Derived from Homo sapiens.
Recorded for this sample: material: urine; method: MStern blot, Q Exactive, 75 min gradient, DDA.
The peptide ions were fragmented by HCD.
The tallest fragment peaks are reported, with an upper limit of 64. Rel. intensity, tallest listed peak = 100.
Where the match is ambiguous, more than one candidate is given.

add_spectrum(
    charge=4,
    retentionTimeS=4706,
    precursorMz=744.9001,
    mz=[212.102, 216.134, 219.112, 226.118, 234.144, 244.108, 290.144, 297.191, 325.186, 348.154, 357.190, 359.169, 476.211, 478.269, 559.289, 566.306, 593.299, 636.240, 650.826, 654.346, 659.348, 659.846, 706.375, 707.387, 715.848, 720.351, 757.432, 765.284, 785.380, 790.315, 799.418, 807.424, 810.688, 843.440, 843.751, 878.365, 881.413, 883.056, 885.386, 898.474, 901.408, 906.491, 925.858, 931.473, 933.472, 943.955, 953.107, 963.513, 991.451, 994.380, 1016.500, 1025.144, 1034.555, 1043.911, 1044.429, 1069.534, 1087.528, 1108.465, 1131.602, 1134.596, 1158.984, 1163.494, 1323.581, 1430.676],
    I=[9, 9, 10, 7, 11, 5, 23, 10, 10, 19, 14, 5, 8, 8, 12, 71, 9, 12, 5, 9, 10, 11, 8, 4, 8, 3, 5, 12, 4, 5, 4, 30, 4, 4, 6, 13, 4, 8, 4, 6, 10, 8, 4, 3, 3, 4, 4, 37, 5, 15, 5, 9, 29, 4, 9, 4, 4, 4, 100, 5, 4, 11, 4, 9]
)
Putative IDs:
- M[+15.9949]DGSNRKDLVKTKLGWPAGVTLDMISK: 90%
Mods: oxidation on M1; Chemical formula: C129H218N36O40S2; Mass error: +4.7 ppm; Explained intensity: 54%; Cleavages seen: 10 of 26; Source protein: Low-density lipoprotein receptor-related protein 2 (LRP2, P98164); Position in protein: 543-569; Order not shown by the fragments: M1-G15, M24-I25, S26-K27
Fragment assignments:
y2-H2O 216.134
int(PAG) 226.118
y2 234.144
int(GW) 244.108
int(PAGV) 325.186
int(LGW) 357.190
y4 478.269
y11++ 566.306
y5 593.299
y12-NH3++ 650.826
y12++ 659.348
y12++ M+1 659.846
y6 706.375
y7 807.424
y8 906.491
y9 963.513
y10 1034.555
y11 1131.602